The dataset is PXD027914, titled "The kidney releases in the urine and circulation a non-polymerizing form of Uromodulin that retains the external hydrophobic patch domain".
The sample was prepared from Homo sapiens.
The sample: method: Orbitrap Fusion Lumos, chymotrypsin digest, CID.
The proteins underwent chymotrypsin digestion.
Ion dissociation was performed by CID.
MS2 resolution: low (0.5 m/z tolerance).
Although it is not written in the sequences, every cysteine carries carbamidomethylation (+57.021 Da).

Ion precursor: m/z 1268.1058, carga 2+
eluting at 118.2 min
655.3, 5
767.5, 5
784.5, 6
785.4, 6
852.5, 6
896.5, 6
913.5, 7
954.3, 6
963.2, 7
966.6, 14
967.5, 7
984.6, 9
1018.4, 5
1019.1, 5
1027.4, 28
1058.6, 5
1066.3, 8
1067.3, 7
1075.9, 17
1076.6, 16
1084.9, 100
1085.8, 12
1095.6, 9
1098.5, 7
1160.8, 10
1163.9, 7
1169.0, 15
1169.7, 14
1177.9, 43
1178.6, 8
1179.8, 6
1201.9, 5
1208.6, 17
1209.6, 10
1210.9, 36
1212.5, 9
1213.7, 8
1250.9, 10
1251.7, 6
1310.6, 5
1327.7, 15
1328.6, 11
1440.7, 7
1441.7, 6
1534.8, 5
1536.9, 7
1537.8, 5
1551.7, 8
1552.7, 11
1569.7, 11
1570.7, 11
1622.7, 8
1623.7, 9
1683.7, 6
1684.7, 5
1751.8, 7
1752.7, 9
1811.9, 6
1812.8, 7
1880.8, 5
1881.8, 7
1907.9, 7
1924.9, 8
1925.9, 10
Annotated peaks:
852.5 y6
1095.6 y8
1208.6 y9
1622.7 y13
1751.8 y14
1880.8 y15
1210.9 y20^2+
655.3 b6
784.5 b7
913.5 b8
984.6 b9
1098.5 b10
1212.5 b11
1327.7 b12
1440.7 b13
1569.7 b14
1683.7 b15
1811.9 b16
1924.9 b17
1084.9 b19^2+
1177.9 b20^2+
1534.8 y12-NH3
767.5 b7-NH3
896.5 b8-NH3
1310.6 b12-NH3
1552.7 b14-NH3
1907.9 b17-NH3
966.6 y7 or b9-H2O
1209.6 y9 13C
1213.7 b11 13C
1328.6 b12 13C
1441.7 b13 13C
1570.7 b14 13C
1623.7 y13 13C
1684.7 b15 13C
1752.7 y14 13C
1812.8 b16 13C
1881.8 y15 13C
1925.9 b17 13C
Call: DKVQALEEANNDLENKIQDWY [99%]
Mods: none | Molecular formula: C110H167N29O40 | Error: +1.8 ppm | Intensity explained: 67% | Cleavages seen: 15 of 20 | Organism: Homo sapiens | Neutral mass: 2534.197 Da | Order not shown by the fragments: K2-L6, Q18-D19